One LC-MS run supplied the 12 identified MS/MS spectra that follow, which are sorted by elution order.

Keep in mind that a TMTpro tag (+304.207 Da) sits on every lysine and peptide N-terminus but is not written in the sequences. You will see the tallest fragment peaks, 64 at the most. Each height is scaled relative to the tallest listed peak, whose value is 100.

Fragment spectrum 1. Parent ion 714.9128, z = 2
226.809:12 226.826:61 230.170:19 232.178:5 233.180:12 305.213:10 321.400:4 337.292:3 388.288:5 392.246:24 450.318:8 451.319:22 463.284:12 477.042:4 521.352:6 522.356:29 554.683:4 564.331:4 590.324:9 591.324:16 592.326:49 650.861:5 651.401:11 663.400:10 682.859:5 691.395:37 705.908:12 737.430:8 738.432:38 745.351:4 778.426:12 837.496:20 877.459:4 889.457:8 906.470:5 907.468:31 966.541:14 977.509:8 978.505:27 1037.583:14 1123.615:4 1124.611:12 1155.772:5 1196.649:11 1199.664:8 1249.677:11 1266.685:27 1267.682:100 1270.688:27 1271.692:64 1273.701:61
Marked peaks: [(451.319, "y1 +K"), (522.356, "y2 +A"), (651.401, "y3 +E"), (738.432, "y4 +S"), (837.496, "y5 +V"), (966.541, "y6 +E"), (1037.583, "y7 +A"), (392.246, "b1 +S"), (463.284, "b2 +A"), (592.326, "b3 +E"), (691.395, "b4 +V"), (778.426, "b5 +S"), (907.468, "b6 +E"), (978.505, "b7 +A"), (889.457, "b6-H2O"), (564.331, "a3"), (663.400, "a4"), (705.908, "prec-H2O++"), (305.213, "intact tag")]
Potential peptides:
1. SAEVSEAK, 0.99
Chemical formula: C49[13C]14H107N11[15N]4O21
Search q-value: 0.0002

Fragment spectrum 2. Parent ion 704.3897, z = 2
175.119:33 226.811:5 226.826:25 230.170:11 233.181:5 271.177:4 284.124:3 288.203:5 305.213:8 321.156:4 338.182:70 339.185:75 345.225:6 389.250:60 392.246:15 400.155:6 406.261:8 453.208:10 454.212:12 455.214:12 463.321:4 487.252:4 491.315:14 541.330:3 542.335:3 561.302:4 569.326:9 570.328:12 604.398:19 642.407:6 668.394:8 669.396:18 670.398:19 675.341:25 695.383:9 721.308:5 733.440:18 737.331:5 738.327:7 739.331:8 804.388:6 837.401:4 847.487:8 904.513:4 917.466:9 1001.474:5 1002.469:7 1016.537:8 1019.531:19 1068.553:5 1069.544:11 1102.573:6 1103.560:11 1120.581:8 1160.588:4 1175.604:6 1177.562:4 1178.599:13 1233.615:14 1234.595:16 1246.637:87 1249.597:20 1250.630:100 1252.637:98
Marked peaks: [(175.119, "y1 +R"), (288.203, "y2 +I"), (389.250, "y3 +T"), (561.302, "y5 +GD"), (675.341, "y6 +N"), (804.388, "y7 +E"), (917.466, "y8 +I"), (1016.537, "y9 +V"), (392.246, "b1 +S"), (491.315, "b2 +V"), (604.398, "b3 +I"), (733.440, "b4 +E"), (847.487, "b5 +N"), (904.513, "b6 +G"), (1019.531, "b7 +D"), (1120.581, "b8 +T"), (271.177, "y2-NH3"), (487.252, "y4-NH3"), (1102.573, "b8-H2O"), (1103.560, "b8-NH3"), (463.321, "a2"), (695.383, "prec-H2O++"), (305.213, "intact tag")]
Potential peptides:
1. SVIENGDTIR, 0.99
Chemical formula: C53[13C]7H103N15[15N]2O21
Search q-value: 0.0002

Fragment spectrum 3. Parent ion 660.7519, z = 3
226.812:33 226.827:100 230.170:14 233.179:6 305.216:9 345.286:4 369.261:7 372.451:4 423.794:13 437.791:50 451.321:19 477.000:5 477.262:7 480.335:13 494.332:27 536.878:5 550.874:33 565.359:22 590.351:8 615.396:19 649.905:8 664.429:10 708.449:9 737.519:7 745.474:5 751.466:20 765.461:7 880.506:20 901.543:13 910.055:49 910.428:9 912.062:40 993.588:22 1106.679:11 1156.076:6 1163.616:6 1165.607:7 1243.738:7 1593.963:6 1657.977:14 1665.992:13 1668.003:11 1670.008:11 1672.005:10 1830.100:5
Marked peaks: [(451.321, "y1 +K"), (565.359, "y2 +N"), (664.429, "y3 +V"), (751.466, "y4 +S"), (880.506, "y5 +E"), (993.588, "y6 +L"), (1106.679, "y7 +I"), (1243.738, "y8 +H"), (737.519, "b1 +K"), (369.261, "b1++"), (437.791, "b2++ +H"), (494.332, "b3++ +I"), (550.874, "b4++ +L"), (615.396, "b5++ +E"), (708.449, "b7++ +SV"), (765.461, "b8++ +N"), (649.905, "b6-H2O++"), (305.216, "intact tag")]
Potential peptides:
1. KHILESVNK, 0.99
Chemical formula: C71[13C]21H157N17[15N]6O23
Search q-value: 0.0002

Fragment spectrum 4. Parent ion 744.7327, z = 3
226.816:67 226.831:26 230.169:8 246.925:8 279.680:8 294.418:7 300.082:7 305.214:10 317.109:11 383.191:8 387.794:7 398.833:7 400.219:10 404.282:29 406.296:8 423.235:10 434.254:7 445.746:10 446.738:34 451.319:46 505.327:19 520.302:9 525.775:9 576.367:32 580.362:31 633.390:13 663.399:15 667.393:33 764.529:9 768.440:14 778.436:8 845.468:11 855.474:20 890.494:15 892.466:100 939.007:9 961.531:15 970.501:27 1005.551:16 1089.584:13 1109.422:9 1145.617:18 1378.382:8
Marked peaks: [(451.319, "y1 +K"), (580.362, "y2 +E"), (667.393, "y3 +S"), (768.440, "y4 +T"), (855.474, "y5 +S"), (970.501, "y6 +D"), (404.282, "b1 +V"), (505.327, "b2 +T"), (576.367, "b3 +A"), (663.399, "b4 +S"), (892.466, "b6 +ND"), (1005.551, "b7 +I"), (1145.617, "b9-H2O"), (317.109, "internal SND"), (305.214, "intact tag")]
Potential peptides:
1. VTASNDIGTVDSTSEK, 0.99
Chemical formula: C81[13C]14H160N20[15N]4O36
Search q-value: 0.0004

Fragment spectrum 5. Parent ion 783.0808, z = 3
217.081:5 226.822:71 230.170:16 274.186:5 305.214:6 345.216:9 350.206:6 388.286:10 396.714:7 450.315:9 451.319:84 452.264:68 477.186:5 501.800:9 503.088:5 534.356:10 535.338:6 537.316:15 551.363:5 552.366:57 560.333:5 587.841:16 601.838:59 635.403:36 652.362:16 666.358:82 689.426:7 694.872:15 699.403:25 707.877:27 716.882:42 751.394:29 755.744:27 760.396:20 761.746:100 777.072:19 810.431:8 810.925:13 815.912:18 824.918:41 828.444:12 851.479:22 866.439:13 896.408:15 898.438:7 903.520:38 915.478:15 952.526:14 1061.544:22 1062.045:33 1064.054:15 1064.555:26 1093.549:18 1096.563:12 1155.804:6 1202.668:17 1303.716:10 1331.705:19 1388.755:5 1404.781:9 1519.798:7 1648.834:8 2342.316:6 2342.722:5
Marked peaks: [(451.319, "y1 +K"), (552.366, "y2 +T"), (699.403, "y3 +M(+15.99)"), (350.206, "y3++"), (828.444, "y4 +E"), (915.478, "y5 +S"), (689.426, "b3 +IRD"), (345.216, "b3++"), (903.520, "b5 +VD"), (452.264, "b5++"), (501.800, "b6++ +V"), (537.316, "b7++ +A"), (1202.668, "b8 +E"), (601.838, "b8++"), (1331.705, "b9 +E"), (666.358, "b9++"), (716.882, "b10++ +T"), (1519.798, "b11 +S"), (760.396, "b11++"), (1648.834, "b12 +E"), (824.918, "b12++"), (898.438, "b13++ +M(+15.99)"), (534.356, "y2-H2O"), (535.338, "y2-NH3"), (635.403, "y3-CH4SO"), (810.431, "y4-H2O"), (851.479, "y5-CH4SO"), (952.526, "y6-CH4SO"), (707.877, "b10-H2O++"), (751.394, "b11-H2O++"), (815.912, "b12-H2O++"), (1303.716, "a9"), (761.746, "prec-CH4SO+++"), (777.072, "prec-H2O+++"), (217.081, "internal SE"), (305.214, "intact tag")]
Potential peptides:
1. IRDVDVAEETSEM(+15.99)TK, 0.99
Chemical formula: C86[13C]14H169N21[15N]4O36S
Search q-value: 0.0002

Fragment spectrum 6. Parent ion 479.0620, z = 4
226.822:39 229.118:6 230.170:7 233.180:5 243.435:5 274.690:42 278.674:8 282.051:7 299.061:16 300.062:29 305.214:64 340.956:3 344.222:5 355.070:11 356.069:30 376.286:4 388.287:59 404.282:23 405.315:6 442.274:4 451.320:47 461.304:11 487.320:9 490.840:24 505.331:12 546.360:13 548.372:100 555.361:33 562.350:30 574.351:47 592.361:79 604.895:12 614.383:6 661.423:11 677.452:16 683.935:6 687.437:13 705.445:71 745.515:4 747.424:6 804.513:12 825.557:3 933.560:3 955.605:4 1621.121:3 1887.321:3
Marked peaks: [(451.320, "y1 +K"), (548.372, "y2 +P"), (274.690, "y2++"), (490.840, "y3++ +K"), (555.361, "y4++ +E"), (604.895, "y5++ +V"), (404.282, "b1 +V"), (505.331, "b2 +T"), (592.361, "b3 +S"), (705.445, "b4 +L"), (804.513, "b5 +V"), (933.560, "b6 +E"), (546.360, "y4-H2O++"), (487.320, "b2-H2O"), (574.351, "b3-H2O"), (687.437, "b4-H2O"), (376.286, "a1"), (677.452, "a4"), (229.118, "internal VE"), (562.350, "internal EK"), (661.423, "internal VEK"), (305.214, "intact tag")]
Potential peptides:
1. VTSLVEKPK, 0.99
Chemical formula: C69[13C]21H156N14[15N]6O23
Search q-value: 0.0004

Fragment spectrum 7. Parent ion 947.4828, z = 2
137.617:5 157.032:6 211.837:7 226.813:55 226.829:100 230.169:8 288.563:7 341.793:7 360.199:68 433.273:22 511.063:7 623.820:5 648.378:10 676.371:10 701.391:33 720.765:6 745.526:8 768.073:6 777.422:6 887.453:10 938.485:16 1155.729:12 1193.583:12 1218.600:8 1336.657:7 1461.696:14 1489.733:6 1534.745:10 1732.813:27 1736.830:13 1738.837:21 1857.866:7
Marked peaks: [(360.199, "y3 +GQR"), (701.391, "y6 +LLD"), (887.453, "y8 +AD"), (1218.600, "y11 +TTE"), (1461.696, "y13 +GW"), (433.273, "b1 +Q"), (676.371, "b3 +GW"), (777.422, "b4 +T"), (1193.583, "b8"), (1534.745, "b11 +LLD"), (648.378, "a3"), (938.485, "prec-H2O++")]
Potential peptides:
1. QGWTTEADLLDGQR, 0.90
Chemical formula: C75[13C]7H129N21[15N]2O28
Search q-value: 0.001

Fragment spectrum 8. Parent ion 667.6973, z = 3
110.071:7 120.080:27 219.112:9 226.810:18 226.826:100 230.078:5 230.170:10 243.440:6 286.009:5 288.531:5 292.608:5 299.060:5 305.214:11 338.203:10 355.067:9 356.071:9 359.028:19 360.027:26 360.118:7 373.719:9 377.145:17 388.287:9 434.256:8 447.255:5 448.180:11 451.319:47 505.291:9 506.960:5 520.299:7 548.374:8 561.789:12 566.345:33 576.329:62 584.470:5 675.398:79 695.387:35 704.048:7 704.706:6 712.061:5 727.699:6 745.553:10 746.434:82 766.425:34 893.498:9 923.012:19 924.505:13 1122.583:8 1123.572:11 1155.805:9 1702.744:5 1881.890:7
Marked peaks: [(451.319, "y1 +K"), (566.345, "y2 +D"), (695.387, "y3 +E"), (766.425, "y4 +A"), (434.256, "b1 +E"), (505.291, "b2 +A"), (576.329, "b3 +A"), (675.398, "b4 +V"), (746.434, "b5 +A"), (893.498, "b6 +F"), (219.112, "internal AF"), (230.078, "internal ND"), (377.145, "internal FND"), (448.180, "internal AFND"), (120.080, "F immonium"), (305.214, "intact tag")]
Potential peptides:
1. EAAVAFNDLAEDK, 0.99
Chemical formula: C76[13C]14H143N17[15N]4O29
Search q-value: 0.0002

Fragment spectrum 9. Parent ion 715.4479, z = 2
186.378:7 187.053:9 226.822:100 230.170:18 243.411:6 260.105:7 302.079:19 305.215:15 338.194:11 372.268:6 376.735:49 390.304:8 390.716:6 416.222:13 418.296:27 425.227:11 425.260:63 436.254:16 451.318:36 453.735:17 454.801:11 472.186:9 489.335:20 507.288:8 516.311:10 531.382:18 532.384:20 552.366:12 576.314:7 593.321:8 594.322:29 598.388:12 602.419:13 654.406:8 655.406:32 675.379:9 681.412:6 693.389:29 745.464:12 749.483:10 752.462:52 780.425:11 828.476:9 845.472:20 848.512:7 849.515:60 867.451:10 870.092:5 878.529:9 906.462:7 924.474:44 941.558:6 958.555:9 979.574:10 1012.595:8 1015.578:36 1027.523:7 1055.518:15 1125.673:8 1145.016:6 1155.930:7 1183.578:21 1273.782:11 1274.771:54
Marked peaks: [(451.318, "y1 +K"), (552.366, "y2 +T"), (681.412, "y3 +E"), (828.476, "y4 +F"), (941.558, "y5 +L"), (1012.595, "y6 +A"), (418.296, "b1 +I"), (489.335, "b2 +A"), (602.419, "b3 +L"), (749.483, "b4 +F"), (878.529, "b5 +E"), (979.574, "b6 +T"), (390.304, "a1"), (305.215, "intact tag")]
Potential peptides:
1. IALFETK, 0.99
Chemical formula: C55[13C]14H114N10[15N]4O17
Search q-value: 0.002
Apparently also in the isolation window: MASVSSGMQLPPGFK (3+, m/z 715.73): b2 507.288, b3 594.322, y2 598.388, y3 655.406, b4 693.389, y4 752.462, b5 780.425, y5 849.515, b6 867.451, b7 924.474, b8 1055.518, b9 1183.578

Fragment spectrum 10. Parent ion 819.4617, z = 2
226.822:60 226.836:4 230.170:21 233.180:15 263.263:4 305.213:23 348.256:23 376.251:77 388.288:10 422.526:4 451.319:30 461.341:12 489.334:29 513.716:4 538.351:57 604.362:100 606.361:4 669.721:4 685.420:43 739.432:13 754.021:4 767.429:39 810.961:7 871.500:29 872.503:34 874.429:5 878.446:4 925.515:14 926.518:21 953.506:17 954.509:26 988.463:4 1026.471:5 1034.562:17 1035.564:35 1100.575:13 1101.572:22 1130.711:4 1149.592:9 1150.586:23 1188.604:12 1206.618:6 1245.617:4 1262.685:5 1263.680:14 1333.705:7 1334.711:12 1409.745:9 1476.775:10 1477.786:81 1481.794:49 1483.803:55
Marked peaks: [(451.319, "y1 +K"), (538.351, "y2 +S"), (685.420, "y3 +F"), (871.500, "y4 +W"), (1034.562, "y5 +Y"), (1149.592, "y6 +D"), (1262.685, "y7 +I"), (376.251, "b1 +A"), (489.334, "b2 +I"), (604.362, "b3 +D"), (767.429, "b4 +Y"), (953.506, "b5 +W"), (1100.575, "b6 +F"), (348.256, "a1"), (461.341, "a2"), (739.432, "a4"), (925.515, "a5"), (305.213, "intact tag")]
Potential peptides:
1. AIDYWFSK, 0.99
Chemical formula: C67[13C]14H118N12[15N]4O19
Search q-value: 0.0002

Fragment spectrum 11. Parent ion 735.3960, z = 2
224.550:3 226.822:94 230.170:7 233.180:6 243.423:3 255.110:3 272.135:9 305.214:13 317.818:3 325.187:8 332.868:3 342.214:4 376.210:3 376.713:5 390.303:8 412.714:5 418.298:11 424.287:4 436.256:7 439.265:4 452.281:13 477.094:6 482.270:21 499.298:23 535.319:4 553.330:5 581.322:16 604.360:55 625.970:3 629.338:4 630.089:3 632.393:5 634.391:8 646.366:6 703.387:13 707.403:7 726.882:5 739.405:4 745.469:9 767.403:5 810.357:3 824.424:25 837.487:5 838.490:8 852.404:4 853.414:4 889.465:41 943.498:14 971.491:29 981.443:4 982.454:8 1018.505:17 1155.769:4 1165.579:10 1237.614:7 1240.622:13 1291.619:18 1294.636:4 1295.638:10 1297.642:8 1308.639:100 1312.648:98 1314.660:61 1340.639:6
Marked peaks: [(499.298, "y4"), (646.366, "y5 +F"), (703.387, "y6 +G"), (889.465, "y7 +W"), (1018.505, "y8 +E"), (452.281, "b1 +F"), (581.322, "b2 +E"), (767.403, "b3 +W"), (824.424, "b4 +G"), (971.491, "b5 +F"), (272.135, "y2-NH3"), (482.270, "y4-NH3"), (629.338, "y5-NH3"), (424.287, "a1"), (553.330, "a2"), (739.405, "a3"), (943.498, "a5"), (726.882, "prec-NH3++"), (325.187, "internal PLN"), (305.214, "intact tag")]
Potential peptides:
1. FEWGFPLNR, 0.99
Chemical formula: C65[13C]7H101N15[15N]2O16
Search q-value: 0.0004

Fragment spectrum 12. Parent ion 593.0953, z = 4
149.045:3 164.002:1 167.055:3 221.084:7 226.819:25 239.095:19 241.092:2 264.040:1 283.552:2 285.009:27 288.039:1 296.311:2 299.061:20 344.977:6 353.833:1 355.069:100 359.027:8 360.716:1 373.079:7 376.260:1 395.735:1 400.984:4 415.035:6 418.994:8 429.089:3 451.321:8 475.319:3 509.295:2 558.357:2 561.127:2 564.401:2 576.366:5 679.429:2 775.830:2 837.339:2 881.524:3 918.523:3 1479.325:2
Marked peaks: [(451.321, "y1 +K"), (564.401, "y2 +I"), (679.429, "y3 +D"), (881.524, "y5 +TT"), (475.319, "b2 +GL"), (576.366, "b3 +T"), (918.523, "b6 +VDQ"), (558.357, "b3-H2O")]
Potential peptides:
1. GLTVDQVMNLITTDIK, 0.90
Chemical formula: C92[13C]14H183N21[15N]4O32S
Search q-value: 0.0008

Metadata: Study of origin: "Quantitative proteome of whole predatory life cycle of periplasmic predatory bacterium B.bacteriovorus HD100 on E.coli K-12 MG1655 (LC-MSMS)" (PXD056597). The biological material was derived from Bdellovibrio bacteriovorus HD100. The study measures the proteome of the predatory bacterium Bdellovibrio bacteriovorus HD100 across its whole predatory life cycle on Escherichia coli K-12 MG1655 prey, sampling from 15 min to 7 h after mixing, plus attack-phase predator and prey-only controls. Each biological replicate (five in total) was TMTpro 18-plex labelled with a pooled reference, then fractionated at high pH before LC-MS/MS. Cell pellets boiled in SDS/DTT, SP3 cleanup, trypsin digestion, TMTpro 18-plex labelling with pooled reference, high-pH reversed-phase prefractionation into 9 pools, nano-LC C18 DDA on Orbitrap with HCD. Sample conditions: strain: HD100 and K-12 MG1655; material: cell pellet; genotype: wild type; medium: Ca/HEPES buffer. Enzyme used for proteolysis: trypsin. Instrument | Orbitrap Fusion Lumos.